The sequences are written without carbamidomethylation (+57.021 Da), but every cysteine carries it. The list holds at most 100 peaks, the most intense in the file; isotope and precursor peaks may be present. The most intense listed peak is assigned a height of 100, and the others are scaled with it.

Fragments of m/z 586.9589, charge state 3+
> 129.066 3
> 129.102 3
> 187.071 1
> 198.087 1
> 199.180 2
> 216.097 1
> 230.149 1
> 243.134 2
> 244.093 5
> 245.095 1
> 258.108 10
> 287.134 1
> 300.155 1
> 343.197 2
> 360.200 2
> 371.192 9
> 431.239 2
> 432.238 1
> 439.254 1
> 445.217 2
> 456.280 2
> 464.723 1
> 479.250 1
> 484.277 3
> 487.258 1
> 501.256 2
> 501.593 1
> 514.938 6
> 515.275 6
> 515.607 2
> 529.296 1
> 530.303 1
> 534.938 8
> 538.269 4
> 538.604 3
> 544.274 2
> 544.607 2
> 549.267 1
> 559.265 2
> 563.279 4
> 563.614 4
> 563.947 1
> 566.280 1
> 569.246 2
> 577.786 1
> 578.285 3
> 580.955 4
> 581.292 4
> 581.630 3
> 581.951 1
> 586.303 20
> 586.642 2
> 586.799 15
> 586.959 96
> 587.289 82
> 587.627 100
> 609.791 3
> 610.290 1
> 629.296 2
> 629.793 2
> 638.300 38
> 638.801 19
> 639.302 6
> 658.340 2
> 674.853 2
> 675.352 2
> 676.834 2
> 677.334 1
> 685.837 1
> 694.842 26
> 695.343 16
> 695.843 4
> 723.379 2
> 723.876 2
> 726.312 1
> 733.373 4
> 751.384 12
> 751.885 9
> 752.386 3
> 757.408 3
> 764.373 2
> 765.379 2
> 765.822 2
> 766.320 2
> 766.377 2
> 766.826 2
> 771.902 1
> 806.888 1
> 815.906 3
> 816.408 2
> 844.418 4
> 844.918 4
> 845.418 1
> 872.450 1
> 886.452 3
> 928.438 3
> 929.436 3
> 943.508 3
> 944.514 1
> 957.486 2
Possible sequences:
* AGELIGTCKGHQCSLK [almost certain, 99%]
Formula: C72H123N23O24S2; Calculated monoisotopic mass: 1757.8553 Da; Backbone bonds with an ion: 9 of 15; Order not shown by the fragments: K9-L15
Peak identities:
y8: 957.486
y8++: 479.250
y9++: 559.265
y10++: 609.791
y11++: 638.300
y12++: 694.842
y13++: 751.384
y13+++: 501.256
y14++: 815.906
y14+++: 544.274
y15++: 844.418
y15+++: 563.279
b2: 129.066
b3: 258.108
b4: 371.192
b5: 484.277
b15++: 806.888
y1-H2O: 129.102
y11-H2O++: 629.296
y12-H2O++: 685.837
a4: 343.197
a5: 456.280
precursor-H2O+++: 580.955
precursor+++: 586.959
int. GE: 187.071
int. EL: 243.134
int. GEL: 300.155
y13+++ M+1: 501.593
y14+++ M+1: 544.607
y15+++ M+1: 563.614
y15+++ M+2: 563.947
precursor-H2O+++ M+1: 581.292
precursor-H2O+++ M+2: 581.630
precursor+++ M+1: 587.289
precursor+++ M+2: 587.627
y10++ M+1: 610.290
y11-H2O++ M+1: 629.793
y11++ M+1: 638.801
y11++ M+2: 639.302
y12++ M+1: 695.343
y12++ M+2: 695.843
y13++ M+1: 751.885
y13++ M+2: 752.386
y14++ M+1: 816.408
y15++ M+1: 844.918
y15++ M+2: 845.418

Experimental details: Sample details: run type: standard. Ion dissociation was performed by HCD. These are synthetic peptides, not a digest.